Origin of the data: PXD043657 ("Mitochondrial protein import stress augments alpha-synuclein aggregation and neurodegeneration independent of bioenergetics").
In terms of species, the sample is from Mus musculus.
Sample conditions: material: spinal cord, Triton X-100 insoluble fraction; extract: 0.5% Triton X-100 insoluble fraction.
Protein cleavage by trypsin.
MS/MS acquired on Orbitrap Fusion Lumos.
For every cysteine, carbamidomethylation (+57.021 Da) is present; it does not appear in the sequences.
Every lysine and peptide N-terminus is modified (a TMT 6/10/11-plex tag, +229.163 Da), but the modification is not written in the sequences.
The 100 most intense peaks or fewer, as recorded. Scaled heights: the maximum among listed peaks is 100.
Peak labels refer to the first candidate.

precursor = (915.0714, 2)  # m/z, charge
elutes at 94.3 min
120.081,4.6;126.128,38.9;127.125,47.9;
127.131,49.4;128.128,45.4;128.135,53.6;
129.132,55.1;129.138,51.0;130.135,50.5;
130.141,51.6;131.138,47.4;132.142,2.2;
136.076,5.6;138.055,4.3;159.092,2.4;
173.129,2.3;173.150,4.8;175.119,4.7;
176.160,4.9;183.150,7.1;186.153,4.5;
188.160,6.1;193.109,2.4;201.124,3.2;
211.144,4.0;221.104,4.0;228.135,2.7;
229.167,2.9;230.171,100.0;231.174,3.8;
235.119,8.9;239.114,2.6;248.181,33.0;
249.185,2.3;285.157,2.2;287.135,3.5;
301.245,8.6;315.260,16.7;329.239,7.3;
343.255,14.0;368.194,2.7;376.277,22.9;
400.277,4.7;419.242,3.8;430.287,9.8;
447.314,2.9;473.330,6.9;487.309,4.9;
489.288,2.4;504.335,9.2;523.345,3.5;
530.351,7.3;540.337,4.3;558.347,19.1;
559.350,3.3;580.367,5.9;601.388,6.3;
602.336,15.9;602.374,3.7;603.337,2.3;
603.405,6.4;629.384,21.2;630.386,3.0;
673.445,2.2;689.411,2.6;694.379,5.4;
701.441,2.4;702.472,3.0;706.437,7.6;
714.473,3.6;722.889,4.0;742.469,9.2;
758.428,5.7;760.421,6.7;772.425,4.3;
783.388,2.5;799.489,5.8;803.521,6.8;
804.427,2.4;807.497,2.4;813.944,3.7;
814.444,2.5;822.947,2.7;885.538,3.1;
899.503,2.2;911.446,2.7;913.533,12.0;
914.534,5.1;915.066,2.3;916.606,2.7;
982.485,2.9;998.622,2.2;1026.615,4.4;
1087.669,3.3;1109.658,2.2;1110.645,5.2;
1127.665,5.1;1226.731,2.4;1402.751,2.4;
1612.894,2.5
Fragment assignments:
ion	m/z
y1	376.277
y2	504.335
y3	603.405
y4	702.472
y5	803.521
y8	1087.669
b1	343.255
b2	430.287
b3	558.347
b4	629.384
b5	742.469
b6	799.489
b8	1026.615
b9	1127.665
b10	1226.731
y2-NH3	487.309
b3-H2O	540.337
b9-H2O	1109.658
b9-NH3	1110.645
a1	315.260
a3	530.351
a4	601.388
a5	714.473
a8	998.622
parent++	915.066
internal LGN	285.157
internal SQA	287.135
cleaved tag	230.171
reporter ion	126.128
reporter ion	127.125
reporter ion	127.131
reporter ion	128.128
reporter ion	128.135
reporter ion	129.132
reporter ion	129.138
reporter ion	130.135
reporter ion	130.141
reporter ion	131.138
reporter ion M+1	132.142
cleaved tag M+1	231.174
b3 M+1	559.350
b4 M+1	630.386
Best match: LSQALGNITVVQK
Certainty: 0.99
Monoisotopic mass: 1828.1188 Da | Precursor mass error: +5.2 ppm | Cleavages seen: 11 of 12 | Source protein: ATP-dependent (S)-NAD(P)H-hydrate dehydratase (Naxd, Q9CZ42) | Protein positions: 230-242 | Taxon: Mus musculus | Precursor neutral mass: 1828.128 Da | Order not fixed by the main ion series: N7-I8